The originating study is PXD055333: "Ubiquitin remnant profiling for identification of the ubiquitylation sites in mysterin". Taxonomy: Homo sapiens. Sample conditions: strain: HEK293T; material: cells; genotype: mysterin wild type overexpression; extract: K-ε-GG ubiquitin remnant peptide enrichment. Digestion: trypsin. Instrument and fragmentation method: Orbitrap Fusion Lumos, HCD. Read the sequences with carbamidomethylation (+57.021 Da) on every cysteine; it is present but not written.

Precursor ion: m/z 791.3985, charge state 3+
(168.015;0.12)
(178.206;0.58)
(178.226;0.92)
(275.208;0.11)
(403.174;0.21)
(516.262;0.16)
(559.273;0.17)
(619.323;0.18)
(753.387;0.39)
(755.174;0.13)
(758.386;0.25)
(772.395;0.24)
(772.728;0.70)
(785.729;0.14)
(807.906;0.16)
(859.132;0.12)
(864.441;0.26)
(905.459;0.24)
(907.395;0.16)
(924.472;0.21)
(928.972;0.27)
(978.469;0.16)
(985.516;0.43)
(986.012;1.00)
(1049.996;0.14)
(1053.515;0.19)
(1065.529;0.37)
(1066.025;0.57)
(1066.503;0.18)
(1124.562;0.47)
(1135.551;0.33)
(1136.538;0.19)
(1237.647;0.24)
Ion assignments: y2 275.208, b2 403.174, b3 516.262, b8-H2O^2 559.273, y10^2 619.323, b5 758.386, prec-NH3^3 785.729, y13^2 807.906, y14^2 864.441, b6 905.459, y7 924.472, y15^2 928.972, y16^2 985.516, y16^2 iso1 986.012, y8 1053.515, y17^2 1065.529, y17^2 iso1 1066.025, y9 1124.562, b8 1135.551, y10 1237.647
Proposed peptides:
1. K(gg)CLELFTELAEDKENYKK | 99%
Formula: C104H166N26O35S; Calculated monoisotopic mass: 2371.1730 Da; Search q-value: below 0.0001; Protein's organism: Homo sapiens